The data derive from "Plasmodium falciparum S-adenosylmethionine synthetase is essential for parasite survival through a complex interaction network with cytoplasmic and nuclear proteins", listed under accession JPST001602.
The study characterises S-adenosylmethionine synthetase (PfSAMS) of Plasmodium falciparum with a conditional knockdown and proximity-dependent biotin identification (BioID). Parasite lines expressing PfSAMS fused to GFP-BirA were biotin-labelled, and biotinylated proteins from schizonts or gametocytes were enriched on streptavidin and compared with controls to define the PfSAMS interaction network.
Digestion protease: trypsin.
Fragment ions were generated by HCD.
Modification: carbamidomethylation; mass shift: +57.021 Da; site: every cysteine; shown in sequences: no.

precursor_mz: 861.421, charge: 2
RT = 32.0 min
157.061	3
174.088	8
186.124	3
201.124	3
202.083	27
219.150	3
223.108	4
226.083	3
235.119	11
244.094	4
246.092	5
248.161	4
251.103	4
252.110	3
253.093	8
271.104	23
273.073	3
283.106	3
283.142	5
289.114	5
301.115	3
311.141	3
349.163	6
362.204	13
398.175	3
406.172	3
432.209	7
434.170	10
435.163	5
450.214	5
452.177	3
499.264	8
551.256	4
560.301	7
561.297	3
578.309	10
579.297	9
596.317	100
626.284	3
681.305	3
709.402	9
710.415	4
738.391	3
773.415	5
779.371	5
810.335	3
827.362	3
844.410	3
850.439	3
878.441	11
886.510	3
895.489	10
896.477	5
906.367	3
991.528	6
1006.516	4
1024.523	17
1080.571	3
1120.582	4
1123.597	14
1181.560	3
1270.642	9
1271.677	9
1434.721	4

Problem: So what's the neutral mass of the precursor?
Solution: Subtract 1.00728 from the m/z and multiply the result by 2: 1720.827 Da.

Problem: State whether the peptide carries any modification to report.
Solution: No, there is none to report.

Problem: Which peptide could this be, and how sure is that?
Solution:
1) NSSYFVEWIPHNTK	99%

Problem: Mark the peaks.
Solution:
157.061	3 ?
174.088	8 a2
186.124	3 ?
201.124	3 ?
202.083	27 b2
219.150	3 ?
223.108	4 SY-CO internal
226.083	3 ?
235.119	11 PH internal
244.094	4 ?
246.092	5 ?
248.161	4 y2
251.103	4 SY internal
252.110	3 HN internal
253.093	8 ?
271.104	23 b3-H2O
273.073	3 ?
283.106	3 ?
283.142	5 ?
289.114	5 b3
301.115	3 ?
311.141	3 YF internal
349.163	6 PHN internal
362.204	13 y3
398.175	3 SYF internal
406.172	3 ?
432.209	7 ?
434.170	10 b4-H2O
435.163	5 ?
450.214	5 PHNT internal
452.177	3 b4
499.264	8 y4
551.256	4 ?
560.301	7 ?
561.297	3 ?
578.309	10 y5-H2O
579.297	9 ?
596.317	100 y5
626.284	3 ?
681.305	3 ?
709.402	9 y6
710.415	4 ?
738.391	3 ?
773.415	5 ?
779.371	5 ?
810.335	3 b7-NH3
827.362	3 b7
844.410	3 ?
850.439	3 ?
878.441	11 ?
886.510	3 ?
895.489	10 y7
896.477	5 ?
906.367	3 ?
991.528	6 ?
1006.516	4 y8-H2O
1024.523	17 y8
1080.571	3 ?
1120.582	4 ?
1123.597	14 y9
1181.560	3 ?
1270.642	9 ?
1271.677	9 ?
1434.721	4 ?

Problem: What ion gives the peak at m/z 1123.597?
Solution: The m/z 1123.597 peak is y9, meaning the last 9 residues (VEWIPHNTK), charge 1+.

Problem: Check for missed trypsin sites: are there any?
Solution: None present.